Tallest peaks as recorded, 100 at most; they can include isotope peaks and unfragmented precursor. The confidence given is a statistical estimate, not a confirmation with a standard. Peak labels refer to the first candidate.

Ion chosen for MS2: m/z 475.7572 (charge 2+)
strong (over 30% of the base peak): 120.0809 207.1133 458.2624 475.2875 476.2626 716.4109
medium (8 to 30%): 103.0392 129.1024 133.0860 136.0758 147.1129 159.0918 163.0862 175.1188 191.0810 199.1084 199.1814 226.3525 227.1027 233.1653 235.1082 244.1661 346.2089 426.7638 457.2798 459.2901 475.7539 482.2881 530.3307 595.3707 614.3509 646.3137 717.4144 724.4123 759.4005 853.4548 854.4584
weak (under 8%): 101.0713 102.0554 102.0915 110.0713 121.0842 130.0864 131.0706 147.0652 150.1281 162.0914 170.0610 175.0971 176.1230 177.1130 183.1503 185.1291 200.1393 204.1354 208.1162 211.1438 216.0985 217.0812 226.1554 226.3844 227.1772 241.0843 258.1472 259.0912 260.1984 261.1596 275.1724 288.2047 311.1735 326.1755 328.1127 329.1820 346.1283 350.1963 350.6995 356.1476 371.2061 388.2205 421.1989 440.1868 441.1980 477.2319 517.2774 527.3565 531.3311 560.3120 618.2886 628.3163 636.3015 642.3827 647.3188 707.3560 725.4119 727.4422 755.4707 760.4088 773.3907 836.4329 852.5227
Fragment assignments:
147.1129: y(1) +K
275.1724: y(2) +Q
346.2089: y(3) +A
459.2901: y(4) +L
530.3307: y(5) +A
716.4109: y(6) +W
235.1082: b(2) +SF
129.1024: y(1)-H2O
130.0864: y(1)-NH3
258.1472: y(2)-NH3
329.1820: y(3)-NH3
350.1963: y(6)-NH3++
207.1133: a(2)
371.2061: internal WAL
101.0713: imm Q
120.0809: imm F
159.0918: imm W
121.0842: imm F iso1
208.1162: a(2) iso1
350.6995: y(6)-NH3++ iso1
531.3311: y(5) iso1
717.4144: y(6) iso1
Leading candidate: SFWALAQK, probability 99%
Calculated mass: 949.5022 Da
Precursor error: -2.4 ppm
Bonds covered: 6 of 7
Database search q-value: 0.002
Organism: Homo sapiens
Precursor neutral mass: 949.500 Da

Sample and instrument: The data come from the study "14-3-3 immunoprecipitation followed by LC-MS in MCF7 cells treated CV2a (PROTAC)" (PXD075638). The sample originates from Homo sapiens. The study tests whether a molecular glue-based PROTAC (CV2a), linking a 14-3-3/ERα stabilizer to a VHL ligand, stabilizes the 14-3-3/ERα complex in cells. MCF7 cells were treated with vehicle (DMSO) or 10 µM CV2a for 6 or 24 h, and endogenous 14-3-3 was immunoprecipitated and its interactors were profiled by label-free LC-MS/MS. Experimental condition: strain: MCF7; material: cells; extract: pan-14-3-3 immunoprecipitation. The protease here was trypsin. The fragmentation method was HCD, and the measurements were made on Orbitrap Exploris 480.